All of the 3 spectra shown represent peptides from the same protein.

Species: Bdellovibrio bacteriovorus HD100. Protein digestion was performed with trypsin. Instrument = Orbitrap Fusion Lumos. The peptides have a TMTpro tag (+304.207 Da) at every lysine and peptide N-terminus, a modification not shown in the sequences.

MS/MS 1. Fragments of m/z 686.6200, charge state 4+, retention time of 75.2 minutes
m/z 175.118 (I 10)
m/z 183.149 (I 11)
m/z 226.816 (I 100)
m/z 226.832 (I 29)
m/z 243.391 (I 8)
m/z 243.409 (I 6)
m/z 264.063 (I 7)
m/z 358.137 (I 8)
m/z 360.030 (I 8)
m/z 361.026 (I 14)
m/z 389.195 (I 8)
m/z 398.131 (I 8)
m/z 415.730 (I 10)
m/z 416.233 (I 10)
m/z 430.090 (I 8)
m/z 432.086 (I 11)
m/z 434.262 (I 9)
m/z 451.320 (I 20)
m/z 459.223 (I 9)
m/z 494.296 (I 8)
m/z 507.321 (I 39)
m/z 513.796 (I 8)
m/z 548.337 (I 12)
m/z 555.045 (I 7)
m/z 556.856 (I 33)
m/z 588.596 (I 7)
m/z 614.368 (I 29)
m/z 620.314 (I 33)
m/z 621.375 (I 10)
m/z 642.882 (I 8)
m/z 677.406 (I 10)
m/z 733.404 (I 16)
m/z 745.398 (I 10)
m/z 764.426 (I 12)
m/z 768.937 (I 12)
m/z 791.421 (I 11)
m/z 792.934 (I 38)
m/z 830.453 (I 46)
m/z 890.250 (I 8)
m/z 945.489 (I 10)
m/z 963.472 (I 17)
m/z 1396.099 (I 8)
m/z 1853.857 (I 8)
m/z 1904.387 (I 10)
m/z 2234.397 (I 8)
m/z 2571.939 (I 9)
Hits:
  EFKVDGQDGITDPIGMSGIR - very strong, 99%
Fragment matches: 175.118 [y1], 358.137 [internal GQDG], 415.730 [y8²⁺], 416.233 [y8²⁺ 13C], 434.262 [b1], 507.321 [b3²⁺], 548.337 [b4-NH3²⁺], 556.856 [b4²⁺], 614.368 [b5²⁺], 620.314 [y6], 642.882 [b6²⁺], 733.404 [y7], 764.426 [b8²⁺], 792.934 [b9²⁺], 830.453 [y8], 945.489 [y9]

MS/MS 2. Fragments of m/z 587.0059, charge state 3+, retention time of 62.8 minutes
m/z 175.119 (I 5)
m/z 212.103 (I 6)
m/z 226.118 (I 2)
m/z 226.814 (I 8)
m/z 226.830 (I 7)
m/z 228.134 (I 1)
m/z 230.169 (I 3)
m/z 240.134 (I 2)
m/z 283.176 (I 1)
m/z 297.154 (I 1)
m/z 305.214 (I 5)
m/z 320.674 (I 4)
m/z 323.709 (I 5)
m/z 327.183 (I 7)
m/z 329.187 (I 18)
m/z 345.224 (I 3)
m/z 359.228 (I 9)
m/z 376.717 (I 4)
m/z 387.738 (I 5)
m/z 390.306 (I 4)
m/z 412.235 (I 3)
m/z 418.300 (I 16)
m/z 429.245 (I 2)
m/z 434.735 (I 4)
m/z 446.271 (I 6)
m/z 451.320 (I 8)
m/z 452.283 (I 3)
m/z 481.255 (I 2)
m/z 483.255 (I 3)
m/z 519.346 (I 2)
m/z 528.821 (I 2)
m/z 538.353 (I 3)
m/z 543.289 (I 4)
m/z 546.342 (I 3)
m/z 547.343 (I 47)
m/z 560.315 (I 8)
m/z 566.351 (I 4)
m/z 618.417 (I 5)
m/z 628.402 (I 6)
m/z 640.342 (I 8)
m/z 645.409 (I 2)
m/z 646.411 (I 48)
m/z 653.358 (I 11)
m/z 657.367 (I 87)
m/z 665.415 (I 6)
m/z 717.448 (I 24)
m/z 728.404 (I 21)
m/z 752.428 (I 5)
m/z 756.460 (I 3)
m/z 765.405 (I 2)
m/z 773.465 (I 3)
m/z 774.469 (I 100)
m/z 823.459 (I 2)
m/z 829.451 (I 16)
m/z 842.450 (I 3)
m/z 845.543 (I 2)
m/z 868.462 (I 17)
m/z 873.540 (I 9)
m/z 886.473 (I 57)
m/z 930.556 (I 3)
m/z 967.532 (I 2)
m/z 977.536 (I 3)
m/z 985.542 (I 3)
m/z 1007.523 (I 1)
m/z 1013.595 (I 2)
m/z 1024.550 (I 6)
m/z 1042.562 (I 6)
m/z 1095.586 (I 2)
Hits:
  IEVAGVGTAPNTGIR - very strong, 99%
Fragment matches: 175.119 [y1], 212.103 [internal PN], 228.134 [internal VAG], 305.214 [intact tag], 320.674 [y6-NH3²⁺], 329.187 [y6²⁺], 345.224 [y3], 390.306 [a1], 418.300 [b1], 429.245 [y4-NH3], 434.735 [y9-H2O²⁺], 446.271 [y4], 483.255 [internal PNTGI], 519.346 [a2], 543.289 [y5-NH3], 547.343 [b2], 560.315 [y5], 618.417 [a3], 628.402 [b3-H2O], 640.342 [y6-NH3], 646.411 [b3], 657.367 [y6], 717.448 [b4], 728.404 [y7], 756.460 [b5-H2O], 774.469 [b5], 829.451 [y8], 845.543 [a6], 868.462 [y9-H2O], 873.540 [b6], 886.473 [y9], 930.556 [b7], 967.532 [y10-H2O], 985.542 [y10], 1013.595 [b8-H2O], 1024.550 [y11-H2O], 1042.562 [y11], 1095.586 [y12-H2O]

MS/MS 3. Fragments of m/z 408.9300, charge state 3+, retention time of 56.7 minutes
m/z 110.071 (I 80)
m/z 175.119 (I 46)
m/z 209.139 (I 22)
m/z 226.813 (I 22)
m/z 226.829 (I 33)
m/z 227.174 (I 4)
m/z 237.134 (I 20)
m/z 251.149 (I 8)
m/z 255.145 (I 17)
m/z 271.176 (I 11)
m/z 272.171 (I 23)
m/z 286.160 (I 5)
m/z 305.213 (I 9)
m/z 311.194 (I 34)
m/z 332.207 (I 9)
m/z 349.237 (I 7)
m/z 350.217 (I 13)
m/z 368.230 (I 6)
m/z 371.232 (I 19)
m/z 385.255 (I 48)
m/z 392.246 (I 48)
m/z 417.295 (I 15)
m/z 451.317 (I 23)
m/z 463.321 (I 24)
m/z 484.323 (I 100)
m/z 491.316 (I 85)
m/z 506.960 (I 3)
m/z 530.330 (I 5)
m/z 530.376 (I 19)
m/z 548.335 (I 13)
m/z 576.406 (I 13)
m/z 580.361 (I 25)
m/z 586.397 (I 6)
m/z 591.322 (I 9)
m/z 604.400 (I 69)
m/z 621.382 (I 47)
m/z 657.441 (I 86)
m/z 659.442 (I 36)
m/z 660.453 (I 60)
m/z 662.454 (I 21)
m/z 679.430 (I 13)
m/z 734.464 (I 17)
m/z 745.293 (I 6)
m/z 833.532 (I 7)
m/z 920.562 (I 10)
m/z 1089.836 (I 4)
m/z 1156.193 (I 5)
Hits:
  SVLHVLPR - very strong, 99%
Fragment matches: 110.071 [H immonium], 175.119 [y1], 209.139 [internal HV-CO], 237.134 [internal HV], 251.149 [internal LH], 255.145 [y2-NH3], 272.171 [y2], 305.213 [intact tag], 311.194 [y5²⁺], 350.217 [internal VLH], 368.230 [y3-NH3], 371.232 [b4²⁺], 385.255 [y3], 392.246 [b1], 463.321 [a2], 484.323 [y4], 491.316 [b2], 576.406 [a3], 604.400 [b3], 621.382 [y5], 734.464 [y6], 833.532 [y7]

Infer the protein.
Cell division protein FtsA (ftsA, Q6MIG8).

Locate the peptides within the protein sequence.
IEVAGVGTAPNTGIR (34-48), SVLHVLPR (127-134), EFKVDGQDGITDPIGMSGIR (135-154).

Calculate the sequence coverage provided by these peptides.
10% (43 of 418 residues).